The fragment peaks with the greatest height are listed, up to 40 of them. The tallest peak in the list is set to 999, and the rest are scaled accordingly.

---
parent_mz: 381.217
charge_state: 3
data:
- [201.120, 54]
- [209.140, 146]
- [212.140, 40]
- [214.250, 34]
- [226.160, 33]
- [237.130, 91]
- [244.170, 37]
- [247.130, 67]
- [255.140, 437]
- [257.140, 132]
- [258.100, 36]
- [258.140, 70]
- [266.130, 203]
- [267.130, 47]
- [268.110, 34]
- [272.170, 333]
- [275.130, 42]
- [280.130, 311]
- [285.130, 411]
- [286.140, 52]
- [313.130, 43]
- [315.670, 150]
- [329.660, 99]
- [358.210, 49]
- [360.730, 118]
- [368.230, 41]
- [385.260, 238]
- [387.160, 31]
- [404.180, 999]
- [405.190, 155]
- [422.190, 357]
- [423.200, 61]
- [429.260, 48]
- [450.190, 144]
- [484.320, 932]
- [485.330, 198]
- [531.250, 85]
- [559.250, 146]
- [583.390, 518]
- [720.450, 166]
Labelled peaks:
  272.17 y2
  385.26 y3
  484.32 y4
  583.39 y5
  720.45 y6
  360.73 y6++
  429.26 y7++
  285.13 b2
  422.19 b3
  559.25 b4
  280.13 b4++
  329.66 b5++
  368.23 y3-NH3
  404.18 b3-H2O
  257.14 a2
Shortlist:
- HFHHVVIPR (99%)
Modifications: none | Formula: C54H80N18O10 | Intensity explained: 67% | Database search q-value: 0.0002 | Protein: AarF domain containing kinase 5 (Adck5, G3V9I7) | Protein positions: 361-369 | Protein's organism: Rattus norvegicus | Measured neutral mass: 1140.629 Da | Residues the ladder does not order: H1-F2, P8-R9

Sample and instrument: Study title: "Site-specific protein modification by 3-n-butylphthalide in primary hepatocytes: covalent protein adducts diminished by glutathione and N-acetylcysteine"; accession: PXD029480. Organism(s): Rattus norvegicus. The study compares the hepatotoxicity of 3-n-butylphthalide and its major metabolites in primary human and rat hepatocytes, and maps covalent protein adducts formed by the reactive metabolite 3-OH-NBP. It also tests whether glutathione or N-acetylcysteine reduces these adducts. The single deposited run appears to be a control sample from rat hepatocytes. Protein digestion was performed with trypsin. MS/MS acquired on Q Exactive HF-X.